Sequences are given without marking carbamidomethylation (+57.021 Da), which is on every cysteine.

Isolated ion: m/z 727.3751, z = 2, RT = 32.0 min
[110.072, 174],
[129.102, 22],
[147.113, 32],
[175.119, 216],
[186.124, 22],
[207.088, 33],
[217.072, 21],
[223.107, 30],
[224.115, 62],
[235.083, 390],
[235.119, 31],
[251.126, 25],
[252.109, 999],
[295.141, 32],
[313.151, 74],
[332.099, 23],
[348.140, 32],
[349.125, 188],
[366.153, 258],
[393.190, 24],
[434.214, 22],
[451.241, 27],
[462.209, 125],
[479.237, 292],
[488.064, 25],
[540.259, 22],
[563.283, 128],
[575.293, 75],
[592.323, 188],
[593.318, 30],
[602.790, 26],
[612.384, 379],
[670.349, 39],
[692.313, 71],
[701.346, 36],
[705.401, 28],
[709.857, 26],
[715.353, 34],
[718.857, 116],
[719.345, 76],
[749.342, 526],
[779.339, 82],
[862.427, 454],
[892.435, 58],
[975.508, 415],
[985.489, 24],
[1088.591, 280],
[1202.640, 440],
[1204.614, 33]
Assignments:
252.109  b2
749.342  y7
862.427  y8
1202.640  y11
975.508  y9
235.083  b2-NH3
479.237  b4
1088.591  y10
366.153  b3
175.119  y1
349.125  b3-NH3
592.323  b5
110.072  imm H
563.283  y5
462.209  b4-NH3
718.857  precursor-NH3(2+)
575.293  b5-NH3
692.313  y6
224.115  a2
670.349  y12(2+)
348.140  b3-H2O
593.318  y11-NH3(2+)
705.401  b6
451.241  a4
ID: NHNLLIGESTAER
Estimated confidence: very strong, 99%
Calculated monoisotopic mass: 1452.7321 Da | Mass error: +2.4 ppm | Intensity explained: 82% | Backbone bonds with an ion: 9 of 12 | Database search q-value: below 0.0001 | Neutral mass: 1452.736 Da | Order taken from the database: S9-E12

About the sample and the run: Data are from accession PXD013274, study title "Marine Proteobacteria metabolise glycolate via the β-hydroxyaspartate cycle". The sample derives from Paracoccus denitrificans PD1222. Sample conditions: strain: PD1222; material: cells; time: mid-exponential phase; extract: SDS lysate, tryptic peptides (SP3). Protease for the digest: trypsin. Spectra were acquired on Q Exactive.